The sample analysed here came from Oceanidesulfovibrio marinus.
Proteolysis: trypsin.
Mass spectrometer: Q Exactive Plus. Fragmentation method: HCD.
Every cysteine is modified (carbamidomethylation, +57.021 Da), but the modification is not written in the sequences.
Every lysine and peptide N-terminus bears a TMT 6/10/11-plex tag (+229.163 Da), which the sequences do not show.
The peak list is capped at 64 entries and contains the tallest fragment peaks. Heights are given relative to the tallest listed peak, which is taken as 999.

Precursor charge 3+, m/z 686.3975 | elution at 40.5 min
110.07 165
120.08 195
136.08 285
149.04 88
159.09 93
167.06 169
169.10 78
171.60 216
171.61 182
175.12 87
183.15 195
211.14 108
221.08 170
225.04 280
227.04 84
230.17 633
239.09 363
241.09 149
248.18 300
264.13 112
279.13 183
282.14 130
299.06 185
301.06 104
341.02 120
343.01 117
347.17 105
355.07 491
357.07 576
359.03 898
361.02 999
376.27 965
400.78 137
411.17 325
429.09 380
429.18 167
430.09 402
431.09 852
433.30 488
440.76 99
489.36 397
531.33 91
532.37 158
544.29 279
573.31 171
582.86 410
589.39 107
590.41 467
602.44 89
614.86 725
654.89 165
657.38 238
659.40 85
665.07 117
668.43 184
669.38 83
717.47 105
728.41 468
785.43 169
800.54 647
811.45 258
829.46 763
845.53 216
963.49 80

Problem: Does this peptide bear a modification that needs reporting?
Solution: The answer is yes: oxidation on M10.

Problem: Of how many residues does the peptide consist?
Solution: 15 amino acid residues.

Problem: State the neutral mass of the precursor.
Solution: Applying (m/z − 1.00728) × 3 yields 2056.171 Da.

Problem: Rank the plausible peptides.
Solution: QADLATPPSM(ox)PLTLK
ID confidence: firm

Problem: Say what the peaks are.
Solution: y1 (376.27); b6 (829.46); y9^2 (614.86); y5 (800.54); whole tag (230.17); b5 (728.41); y3 (590.41); y9-CH4SO^2 (582.86); y2 (489.36); b3 (544.29); b6-H2O (811.45); b4 (657.38); int. PPSM(ox) (429.18); y5^2 (400.78); int. PPS (282.14); prec-CH4SO^3 (665.07); int. PPS-H2O (264.13)

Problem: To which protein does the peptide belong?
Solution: Alpha-2-macroglobulin family protein (E8L03_03960, A0ABX6NE97), residues 630 to 644 (not unique: other genes encoding it, 1).

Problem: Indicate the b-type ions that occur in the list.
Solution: b3, b4, b5 and b6.

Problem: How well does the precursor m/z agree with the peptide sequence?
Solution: Calc. m/z 686.3954, error +3.0 ppm.

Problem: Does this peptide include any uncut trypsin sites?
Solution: No, none.